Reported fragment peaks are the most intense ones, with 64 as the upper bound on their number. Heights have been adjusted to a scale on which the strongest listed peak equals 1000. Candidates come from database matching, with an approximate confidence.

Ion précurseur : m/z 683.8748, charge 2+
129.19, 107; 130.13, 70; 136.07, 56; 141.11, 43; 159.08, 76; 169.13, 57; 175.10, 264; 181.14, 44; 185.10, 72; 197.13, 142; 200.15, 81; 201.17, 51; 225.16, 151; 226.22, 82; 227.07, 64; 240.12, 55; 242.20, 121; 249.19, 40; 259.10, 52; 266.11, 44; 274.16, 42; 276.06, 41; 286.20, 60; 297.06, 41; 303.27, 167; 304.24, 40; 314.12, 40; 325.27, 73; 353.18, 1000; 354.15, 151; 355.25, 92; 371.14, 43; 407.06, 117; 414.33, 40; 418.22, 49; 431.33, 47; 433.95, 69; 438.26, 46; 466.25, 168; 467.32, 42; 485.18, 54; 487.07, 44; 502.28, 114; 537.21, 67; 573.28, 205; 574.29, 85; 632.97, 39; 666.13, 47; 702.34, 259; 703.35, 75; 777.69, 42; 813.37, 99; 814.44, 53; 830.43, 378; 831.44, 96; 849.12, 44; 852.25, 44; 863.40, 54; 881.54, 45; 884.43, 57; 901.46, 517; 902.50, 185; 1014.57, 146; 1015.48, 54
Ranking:
1. (-nh3)-QLQLAQEAAQKR (99%)
Mods: ammonia loss on the N-terminus | Formula: C58H99N19O19 | Calculated mass: 1365.7365 Da | Intensity explained: 70% | Bonds covered: 10 of 11 | From protein: Plectin (Plec, Q9QXS1) | Location: 2180-2191 | Precursor neutral mass: 1365.735 Da
Interpreted peaks: 175.10 y(1), 197.13 a(2), 225.16 b(2), 286.20 y(2)-17, 303.27 y(2), 325.27 a(3), 353.18 b(3), 354.15 b(3) iso1, 414.33 y(3)-17, 431.33 y(3), 438.26 a(4), 466.25 b(4), 467.32 b(4) iso1, 485.18 y(4)-17, 502.28 y(4), 537.21 b(5), 573.28 y(5), 574.29 y(5) iso1, 702.34 y(6), 703.35 y(6) iso1, 813.37 y(7)-17, 814.44 y(7)-17 iso1, 830.43 y(7), 831.44 y(7) iso1, 884.43 y(8)-17, 901.46 y(8), 902.50 y(8) iso1, 1014.57 y(9), 1015.48 y(9) iso1

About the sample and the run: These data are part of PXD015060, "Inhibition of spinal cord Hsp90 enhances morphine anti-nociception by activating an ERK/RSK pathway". Sample from Mus musculus. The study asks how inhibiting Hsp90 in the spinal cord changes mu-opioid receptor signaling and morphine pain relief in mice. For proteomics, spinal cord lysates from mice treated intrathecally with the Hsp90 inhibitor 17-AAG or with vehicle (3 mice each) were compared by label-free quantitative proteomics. Note that the instrument was Orbitrap Fusion Lumos. Expect fragment mass errors of up to 0.5 m/z.